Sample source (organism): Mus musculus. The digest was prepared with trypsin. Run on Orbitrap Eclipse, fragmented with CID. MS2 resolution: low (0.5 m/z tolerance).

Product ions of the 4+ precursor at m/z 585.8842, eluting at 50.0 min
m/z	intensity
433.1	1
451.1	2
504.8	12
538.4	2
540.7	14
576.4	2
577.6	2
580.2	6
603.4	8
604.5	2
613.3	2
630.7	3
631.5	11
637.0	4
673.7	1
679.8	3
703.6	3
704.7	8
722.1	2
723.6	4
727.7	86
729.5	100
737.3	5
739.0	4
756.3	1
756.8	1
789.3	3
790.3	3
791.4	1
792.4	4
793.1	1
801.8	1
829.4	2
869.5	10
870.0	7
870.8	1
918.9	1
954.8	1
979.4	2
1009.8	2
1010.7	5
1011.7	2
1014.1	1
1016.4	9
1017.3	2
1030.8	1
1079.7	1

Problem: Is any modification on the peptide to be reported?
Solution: Yes, modified as follows: a TMTpro tag on the N-terminus, a TMTpro tag on K6, a TMTpro tag on K9 and a TMTpro tag on K10.

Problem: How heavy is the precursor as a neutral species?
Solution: With 1.00728 as the proton mass, (m/z − 1.00728) × 4 = 2339.508 Da.

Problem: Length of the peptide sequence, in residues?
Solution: Length: 10 residues.

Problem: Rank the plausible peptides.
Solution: [TMTpro]-QAVPEK[TMTpro]PVK[TMTpro]K[TMTpro] (confidence 0.99)

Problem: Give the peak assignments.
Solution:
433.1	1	none
451.1	2	none
504.8	12	y_5+++
538.4	2	none
540.7	14	y_4++
576.4	2	none
577.6	2	none
580.2	6	y_7+++
603.4	8	b_3
604.5	2	b_3 iso1
613.3	2	y_8+++
630.7	3	none
631.5	11	b_6++
637.0	4	y_9+++
673.7	1	none
679.8	3	none
703.6	3	none
704.7	8	none
722.1	2	none
723.6	4	none
727.7	86	none
729.5	100	b_8++
737.3	5	none
739.0	4	none
756.3	1	none
756.8	1	none
789.3	3	none
790.3	3	none
791.4	1	none
792.4	4	none
793.1	1	none
801.8	1	none
829.4	2	none
869.5	10	y_7++
870.0	7	none
870.8	1	none
918.9	1	none
954.8	1	none
979.4	2	none
1009.8	2	none
1010.7	5	none
1011.7	2	none
1014.1	1	none
1016.4	9	none
1017.3	2	none
1030.8	1	none
1079.7	1	none

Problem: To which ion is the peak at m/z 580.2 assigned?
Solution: That peak, m/z 580.2, is y_7+++: the last 7 residues (PEKPVKK), charge 3+.

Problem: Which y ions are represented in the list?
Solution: y4, y5, y7, y8 and y9.

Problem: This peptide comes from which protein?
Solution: Activated RNA polymerase II transcriptional coactivator p15 (Sub1, P11031), residues 30 to 39.